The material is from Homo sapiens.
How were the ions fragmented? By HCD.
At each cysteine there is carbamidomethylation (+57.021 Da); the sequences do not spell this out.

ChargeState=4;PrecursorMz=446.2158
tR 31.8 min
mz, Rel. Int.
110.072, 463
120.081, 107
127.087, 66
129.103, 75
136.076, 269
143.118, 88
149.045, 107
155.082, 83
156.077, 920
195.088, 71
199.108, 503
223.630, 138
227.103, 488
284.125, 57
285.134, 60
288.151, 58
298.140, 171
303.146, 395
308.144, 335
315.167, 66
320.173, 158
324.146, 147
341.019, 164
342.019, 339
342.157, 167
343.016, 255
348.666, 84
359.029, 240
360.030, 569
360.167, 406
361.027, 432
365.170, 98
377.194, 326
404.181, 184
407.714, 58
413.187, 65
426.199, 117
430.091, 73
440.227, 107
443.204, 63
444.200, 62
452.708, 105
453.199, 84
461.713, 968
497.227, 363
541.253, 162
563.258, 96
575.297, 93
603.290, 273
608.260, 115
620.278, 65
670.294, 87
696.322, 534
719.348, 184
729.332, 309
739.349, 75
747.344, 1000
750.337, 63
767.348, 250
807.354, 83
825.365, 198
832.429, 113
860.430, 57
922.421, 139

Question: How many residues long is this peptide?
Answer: 16 residues in total.

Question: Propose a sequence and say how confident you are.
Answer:
1. YRGPESGLPEAQHGFH	0.99

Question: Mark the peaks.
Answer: b7 at 747.344, y8++ at 461.713, y1 at 156.077, y6 at 696.322, internal PE-CO at 199.108, internal PE at 227.103, H immonium at 110.072, y3 at 360.167, y2 at 303.146, y4 at 497.227, y8+++ at 308.144, b3 at 377.194, b7-H2O at 729.332, b5 at 603.290, Y immonium at 136.076, y7 at 825.365, y7-H2O++ at 404.181, a7 at 719.348, internal PEA at 298.140, y3-H2O at 342.157, b2 at 320.173, y8 at 922.421, internal PEAQ at 426.199, y5-NH3 at 608.260, a8 at 832.429, F immonium at 120.081, internal RGPE at 440.227, y8-H2O++ at 452.708, b7-H2O++ at 365.170, internal PEAQH at 563.258, a5 at 575.297, y6++ at 348.666, y8-NH3++ at 453.199, internal GP at 155.082, y7-H2O at 807.354, internal HG at 195.088, internal GP-CO at 127.087, y7++ at 413.187, internal PEAQHG at 620.278, y2-H2O at 285.134, internal GPE at 284.125, b8 at 860.430